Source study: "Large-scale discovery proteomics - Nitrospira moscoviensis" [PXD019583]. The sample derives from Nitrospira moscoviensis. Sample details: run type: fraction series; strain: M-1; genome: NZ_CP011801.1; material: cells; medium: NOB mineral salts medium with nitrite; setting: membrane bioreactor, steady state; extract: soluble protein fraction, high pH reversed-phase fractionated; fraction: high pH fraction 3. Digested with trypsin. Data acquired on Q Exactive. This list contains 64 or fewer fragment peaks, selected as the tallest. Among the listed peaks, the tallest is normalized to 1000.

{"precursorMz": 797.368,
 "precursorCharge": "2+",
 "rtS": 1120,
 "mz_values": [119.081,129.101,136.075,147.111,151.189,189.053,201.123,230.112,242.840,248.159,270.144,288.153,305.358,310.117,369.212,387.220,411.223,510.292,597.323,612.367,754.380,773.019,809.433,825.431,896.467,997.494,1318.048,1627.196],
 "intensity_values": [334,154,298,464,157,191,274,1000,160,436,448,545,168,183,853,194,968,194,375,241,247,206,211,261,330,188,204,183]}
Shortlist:
* TQYGM(ox)TAAGGQDHLK | 90%
Formula: C66H104N20O24S
Share of listed intensity explained: 31%
Bond coverage: 6 of 14
From protein: Serine-glyoxylate transaminase (sgaA, A0A0K2GGS4)
Protein positions: 315-329
Protein's organism: Nitrospira moscoviensis
Order not fixed by the main ion series: T1-Q2, Y3-M5, G9-L14
Peak labels: y1-H2O at 129.101, imm Y at 136.075, y1 at 147.111, b2 at 230.112, y7 at 754.380, y8 at 825.431, y9 at 896.467, y10 at 997.494